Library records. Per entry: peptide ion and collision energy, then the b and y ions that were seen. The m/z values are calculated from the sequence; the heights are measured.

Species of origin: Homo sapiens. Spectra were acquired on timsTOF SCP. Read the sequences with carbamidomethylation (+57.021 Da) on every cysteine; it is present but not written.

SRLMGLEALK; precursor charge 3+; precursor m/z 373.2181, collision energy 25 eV
244.140	39 (b2)
260.197	45 (y2)
331.234	34 (y3)
357.224	74 (b3)
460.277	53 (y4)
486.271	39 (b9++)
488.265	35 (b4)
545.286	100 (b5)
573.361	16 (y5)
630.382	39 (y6)
658.370	40 (b6)
787.413	17 (b7)
858.450	32 (b8)

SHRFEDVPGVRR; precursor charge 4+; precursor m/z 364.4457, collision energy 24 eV
244.159	87 (y4++)
264.638	100 (b4++)
292.685	82 (y5++)
342.219	95 (y6++)
381.199	58 (b3)
386.672	74 (b6++)
399.733	79 (y7++)
430.288	70 (y3)
464.254	36 (y8++)
487.310	47 (y4)
537.788	50 (y9++)
584.363	61 (y5)
657.310	35 (b5)
772.337	60 (b6)
871.406	6 (b7)

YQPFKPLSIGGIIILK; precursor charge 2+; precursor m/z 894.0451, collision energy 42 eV
260.197	98 (y2)
292.129	67 (b2)
373.281	63 (y3)
389.182	55 (b3)
536.250	67 (b4)
664.345	8 (b5)
713.492	77 (y7)
826.576	100 (y8)
1123.745	59 (y11)

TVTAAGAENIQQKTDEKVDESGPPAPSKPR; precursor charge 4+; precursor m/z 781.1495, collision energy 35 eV
373.208	68 (b4)
425.251	82 (y8++)
453.761	98 (y9++)
501.267	76 (b6)
584.352	76 (y5)
655.389	45 (y6)
752.441	22 (y7)
797.415	81 (y15++)
849.494	70 (y8)
893.453	100 (b17++)
906.516	40 (y9)

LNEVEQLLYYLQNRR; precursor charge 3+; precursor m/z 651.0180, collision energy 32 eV
228.134	68 (b2)
357.177	79 (b3)
563.312	54 (y8++)
573.322	58 (y4)
619.854	100 (y9++)
748.404	6 (y11++)
797.939	45 (y12++)
849.469	34 (y6)
862.460	71 (y13++)
919.481	82 (y14++)

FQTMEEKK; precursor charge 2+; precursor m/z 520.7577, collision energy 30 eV
275.208	35 (y2)
276.134	48 (b2)
377.182	38 (b3)
404.250	39 (y3)
533.293	45 (y4)
664.333	26 (y5)
765.381	100 (y6)
893.440	34 (y7)

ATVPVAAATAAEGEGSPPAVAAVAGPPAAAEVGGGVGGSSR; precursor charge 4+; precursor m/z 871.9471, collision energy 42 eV
369.213	31 (b4)
463.226	52 (y5)
468.282	15 (b5)
481.239	75 (y11++)
539.319	29 (b6)
562.294	39 (y6)
610.356	30 (b7)
619.316	48 (y7)
636.321	38 (y15++)
676.337	22 (y8)
681.393	26 (b8)
684.847	49 (y16++)
713.358	75 (y17++)
733.359	100 (y9)
782.441	18 (b9)
798.410	70 (y19++)
832.427	18 (y10)
833.929	53 (y20++)
853.478	19 (b10)
924.515	16 (b11)
961.470	39 (y11)
1032.507	19 (y12)
1051.553	35 (y25++)
1095.069	64 (y26++)
1103.544	25 (y13)
1123.580	16 (y27++)
1271.634	5 (y15)

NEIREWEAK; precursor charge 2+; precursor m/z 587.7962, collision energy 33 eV
218.150	85 (y2)
244.093	92 (b2)
347.193	100 (y3)
513.278	59 (b4)
533.272	84 (y4)
642.321	83 (b5)
662.314	21 (y5)
818.416	75 (y6)
828.400	36 (b6)
931.500	58 (y7)
957.442	65 (b7)
1028.480	60 (b8)
1060.542	62 (y8)

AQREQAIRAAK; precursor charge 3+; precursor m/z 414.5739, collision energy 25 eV
315.208	54 (y6++)
356.204	81 (b3)
445.288	39 (y4)
477.267	70 (b8++)
485.247	100 (b4)
512.786	71 (b9++)
521.809	90 (y9++)
548.305	92 (b10++)
558.372	51 (y5)
585.839	71 (y10++)
613.305	33 (b5)
629.409	45 (y6)
684.342	44 (b6)
797.426	48 (b7)

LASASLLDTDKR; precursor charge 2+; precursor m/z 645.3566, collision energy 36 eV
272.160	50 (b3)
303.214	57 (y2)
343.198	44 (b4)
418.241	40 (y3)
430.230	41 (b5)
519.289	24 (y4)
634.315	100 (y5)
656.398	27 (b7)
747.400	59 (y6)
860.484	22 (y7)
947.516	41 (y8)
1018.553	19 (y9)
1105.585	45 (y10)
1176.622	48 (y11)

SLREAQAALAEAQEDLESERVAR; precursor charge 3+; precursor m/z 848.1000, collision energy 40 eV
251.166	100 (y4++)
470.764	73 (b9++)
480.267	79 (y8++)
486.267	78 (b4)
606.323	34 (b12++)
685.363	60 (b6)
827.437	42 (b8)
940.521	43 (b9)
959.527	30 (y8)

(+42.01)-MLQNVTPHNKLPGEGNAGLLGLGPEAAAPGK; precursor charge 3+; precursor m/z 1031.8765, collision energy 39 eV
301.187	100 (y3)
628.312	89 (b5)
729.360	73 (b6)
740.394	75 (y8)
967.521	60 (y11)
1340.214	9 (y28++)
1397.221	66 (b28++)

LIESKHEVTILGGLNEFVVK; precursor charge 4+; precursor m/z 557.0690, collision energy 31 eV
227.175	94 (b2)
356.218	27 (b3)
492.318	37 (y4)
519.285	100 (b9++)
575.827	20 (b10++)
621.361	66 (y5)
632.369	35 (b11++)
689.390	87 (b13++)
708.404	72 (b6)
735.404	56 (y6)

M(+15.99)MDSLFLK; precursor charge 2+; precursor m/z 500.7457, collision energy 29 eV
260.197	83 (y2)
394.110	81 (b3)
407.265	40 (y3)
481.142	72 (b4)
520.349	75 (y4)
594.226	77 (b5)
607.381	76 (y5)
722.408	100 (y6)
741.295	68 (b6)
853.449	62 (y7)